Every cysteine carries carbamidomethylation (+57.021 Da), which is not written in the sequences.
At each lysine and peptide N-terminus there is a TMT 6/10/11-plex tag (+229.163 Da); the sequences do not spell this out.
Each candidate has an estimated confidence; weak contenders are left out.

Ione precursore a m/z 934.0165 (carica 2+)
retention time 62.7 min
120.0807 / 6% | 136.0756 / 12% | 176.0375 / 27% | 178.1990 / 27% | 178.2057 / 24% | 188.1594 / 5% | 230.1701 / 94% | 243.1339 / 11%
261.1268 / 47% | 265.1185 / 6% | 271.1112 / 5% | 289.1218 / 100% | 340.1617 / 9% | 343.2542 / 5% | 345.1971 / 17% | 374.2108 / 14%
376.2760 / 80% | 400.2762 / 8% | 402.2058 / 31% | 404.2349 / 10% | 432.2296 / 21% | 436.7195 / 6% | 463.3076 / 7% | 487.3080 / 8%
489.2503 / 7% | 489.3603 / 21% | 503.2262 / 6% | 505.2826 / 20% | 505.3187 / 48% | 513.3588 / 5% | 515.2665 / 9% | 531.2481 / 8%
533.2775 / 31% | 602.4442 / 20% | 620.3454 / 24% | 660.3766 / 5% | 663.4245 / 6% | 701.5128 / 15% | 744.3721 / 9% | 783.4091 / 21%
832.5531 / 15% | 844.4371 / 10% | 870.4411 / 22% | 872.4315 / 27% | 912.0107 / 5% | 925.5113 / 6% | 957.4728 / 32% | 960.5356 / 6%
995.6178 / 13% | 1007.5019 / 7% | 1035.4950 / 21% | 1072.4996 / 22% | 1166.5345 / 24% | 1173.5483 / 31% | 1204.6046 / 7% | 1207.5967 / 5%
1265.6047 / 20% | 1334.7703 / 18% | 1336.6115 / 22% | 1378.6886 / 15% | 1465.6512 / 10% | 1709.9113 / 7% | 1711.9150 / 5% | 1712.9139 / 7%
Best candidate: DSTPNQYMVLIK (90%)
Mods: only the fixed ones; Chemical formula: C78[13C]8H141N17[15N]2O24S; Theoretical neutral mass: 1866.0327 Da; Mass error: -7.6 ppm; Share of listed intensity explained: 46%; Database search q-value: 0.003; Protein: BRCA1-associated protein (Brap, Q99MP8); Position in protein: 195-206; Protein's organism: Mus musculus; Stretches of unproven order: P4-N5
Peaks accounted for:
y1: 376.2760
y2: 489.3603
y3: 602.4442
y4: 701.5128
y5: 832.5531
y6: 995.6178
y9: 1334.7703
b1: 345.1971
b2: 432.2296
b3: 533.2775
b5: 744.3721
b6: 872.4315
b7: 1035.4950
b8: 1166.5345
b9: 1265.6047
b10: 1378.6886
b3-H2O: 515.2665
a2: 404.2349
a3: 505.2826
a6: 844.4371
a7: 1007.5019
p-NH3^2+: 925.5113
int PNQ: 340.1617
int PNQY: 503.2262
Y immonium: 136.0756
whole tag: 230.1701

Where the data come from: The biological source of the sample is Mus musculus. Sample conditions: run type: fraction series; material: liver; genotype: Hlcs floxed; time: 24 h fasted; tmt mix: eGFP-injected control and iCre-injected Hlcs liver knockout; fraction: 7. The protease here was trypsin. The spectra come from Orbitrap Fusion Lumos, and fragmentation was by HCD.